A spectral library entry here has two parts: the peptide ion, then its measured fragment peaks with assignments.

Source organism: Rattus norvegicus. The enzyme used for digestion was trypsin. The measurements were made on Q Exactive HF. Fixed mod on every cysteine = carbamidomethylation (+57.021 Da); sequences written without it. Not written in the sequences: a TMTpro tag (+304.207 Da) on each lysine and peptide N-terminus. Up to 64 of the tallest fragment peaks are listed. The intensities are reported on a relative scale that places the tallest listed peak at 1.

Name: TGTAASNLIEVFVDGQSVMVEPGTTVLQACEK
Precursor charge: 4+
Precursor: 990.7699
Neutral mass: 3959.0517
#peak_mz, int, assignment
120.08, 0.08, Imm-F
136.08, 0.03, 
204.09, 0.03, 
219.15, 0.03, 
231.12, 0.03, VM internal
243.13, 0.04, IE internal
256.13, 0.03, PGT internal
321.16, 0.03, 
339.17, 0.06, 
357.18, 0.04, PGTT internal
438.24, 0.05, 
451.32, 0.19, y1
456.25, 0.05, PGTTV internal
457.16, 0.04, 
469.20, 0.03, 
549.27, 0.03, 
564.33, 0.04, b3
569.33, 0.04, PGTTVL internal
580.36, 0.16, y2
585.28, 0.03, 
635.37, 0.13, b4
651.40, 0.03, 
697.39, 0.04, 
706.41, 0.26, b5
740.39, 0.34, y3
775.43, 0.09, b6-H2O
793.44, 0.12, b6
811.43, 0.37, y4
889.47, 0.17, b7-H2O
907.48, 0.41, b7
921.48, 0.04, y5-H2O
922.46, 0.07, y5-NH3
939.49, 0.25, y5
992.57, 0.04, a8
1003.54, 0.03, b8-NH3
1020.57, 1.00, b8
1052.57, 0.27, y6
1088.63, 0.04, 
1116.62, 0.03, b9-NH3
1133.65, 0.58, b9
1135.73, 0.05, 
1151.64, 0.07, y7
1245.67, 0.09, b10-NH3
1252.69, 0.04, y8
1262.69, 0.60, b10
1346.83, 0.06, 
1361.76, 0.40, b11
1459.91, 0.05, 
1489.80, 0.09, y11-H2O
1507.81, 0.65, y11
1588.96, 0.15, 
1607.90, 0.07, b13
1618.85, 0.03, y12-H2O
1636.86, 0.07, y12
1722.92, 0.03, b14
1736.03, 0.08, 
1763.92, 0.03, 
1781.93, 0.07, 
1835.09, 0.04, 
1906.13, 0.06, 
2114.08, 0.03, 
2213.15, 0.05, 
2284.19, 0.08, 
2397.27, 0.06, 
Posterior probability: 0.99

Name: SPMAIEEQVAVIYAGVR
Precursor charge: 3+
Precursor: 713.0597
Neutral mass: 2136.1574
#peak_mz, int, assignment
110.07, 0.09, 
120.08, 0.14, 
136.08, 0.06, Imm-Y
175.12, 0.09, y1
213.09, 0.03, 
219.08, 0.03, 
228.13, 0.03, QV internal
230.17, 0.03, 
240.10, 0.06, EQ-H2O internal
241.08, 0.08, EE-H2O internal
243.13, 0.05, IE internal
258.11, 0.06, EQ internal
259.09, 0.07, EE internal
305.21, 0.06, intact tag
323.23, 0.05, 
348.26, 0.10, 
369.14, 0.05, EEQ-H2O internal
385.22, 0.03, y4-NH3
387.15, 0.04, EEQ internal
392.25, 0.16, b1
402.25, 0.04, y4
418.30, 0.04, 
428.24, 0.06, 
451.32, 0.13, 
475.32, 0.08, 
548.28, 0.03, y5-NH3
565.31, 0.18, y5
604.36, 0.07, 
620.34, 0.27, b3
661.40, 0.10, 
661.41, 0.05, 
663.38, 0.05, a4
678.39, 0.26, y6
691.38, 1.00, b4
732.44, 0.10, 
741.42, 0.09, 
777.46, 0.29, y7
804.46, 0.51, b5
847.46, 0.10, 
848.50, 0.70, y8
856.47, 0.12, 
916.49, 0.12, 
933.50, 0.30, b6
947.57, 0.11, y9
948.57, 0.16, 
969.55, 0.03, 
979.50, 0.03, 
1007.49, 0.10, 
1015.55, 0.03, 
1058.60, 0.04, y10-NH3
1062.55, 0.15, b7
1066.55, 0.05, 
1075.63, 0.13, y10
1078.57, 0.03, 
1084.58, 0.36, 
1106.56, 0.03, 
1155.65, 0.03, 
1183.65, 0.04, 
1190.60, 0.04, b8
1197.74, 0.07, 
1204.67, 0.09, y11
1225.73, 0.03, 
1289.67, 0.05, b9
1333.71, 0.07, y12
Posterior probability: 0.99

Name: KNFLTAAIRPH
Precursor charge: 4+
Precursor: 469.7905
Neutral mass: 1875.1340
#peak_mz, int, assignment
110.07, 0.13, Imm-H
120.08, 0.54, Imm-F
136.08, 0.07, 
145.10, 0.05, TA-CO internal
156.08, 0.06, y1
173.09, 0.03, TA internal
194.65, 0.03, 
230.17, 0.04, 
235.12, 0.04, y2-H2O
253.13, 0.11, y2
253.16, 0.05, 
305.21, 0.18, intact tag
323.23, 0.07, 
341.23, 0.04, AIR internal
348.26, 0.04, 
388.29, 0.11, 
409.23, 0.04, y3
420.24, 0.21, 
425.78, 0.04, 
436.25, 0.05, 
451.32, 0.05, 
456.29, 0.05, 
505.33, 0.04, 
513.31, 0.05, 
522.31, 0.15, y4
525.30, 0.07, 
527.33, 0.06, 
533.33, 0.40, 
548.34, 0.05, 
593.35, 0.33, y5
605.36, 0.07, 
628.38, 0.09, 
632.39, 0.04, 
637.34, 0.04, 
653.36, 0.09, 
663.36, 0.15, 
664.39, 0.36, y6
691.42, 0.05, 
694.44, 0.05, 
721.42, 0.04, 
724.40, 0.05, 
737.52, 0.18, b1
765.44, 0.55, y7
768.42, 0.04, 
807.43, 0.09, 
810.50, 0.06, 
814.51, 0.04, 
823.56, 0.10, a2
825.44, 0.03, 
838.49, 0.04, 
842.51, 0.04, 
851.56, 1.00, b2
878.52, 0.04, y8
970.63, 0.49, a3
998.63, 0.83, b3
1064.70, 0.08, 
1083.72, 0.08, a4
1111.71, 0.17, b4
1133.61, 0.11, 
1137.62, 0.22, 
1179.72, 0.06, 
1194.75, 0.11, b5-H2O
1212.76, 0.10, b5
1294.75, 0.47, 
Posterior probability: 0.99

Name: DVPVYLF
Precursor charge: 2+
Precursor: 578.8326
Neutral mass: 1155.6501
#peak_mz, int, assignment
119.05, 0.03, 
120.08, 0.08, Imm-F
136.08, 0.83, Imm-Y
166.09, 0.08, y1
169.13, 0.01, VP-CO internal
197.13, 0.02, VP internal
198.08, 0.02, 
230.17, 0.01, 
249.16, 0.10, YL-CO internal
277.15, 0.03, YL internal
279.17, 0.09, y2
302.15, 0.02, 
305.21, 0.02, intact tag
348.26, 0.02, 
360.19, 0.01, PVY internal
420.24, 0.26, b1
491.31, 0.06, a2
518.31, 0.02, 
519.31, 0.72, b2
616.36, 0.22, b3
687.44, 0.22, a4
714.43, 0.02, 
715.43, 1.00, b4
850.50, 0.13, a5
878.49, 0.28, b5
Posterior probability: 0.99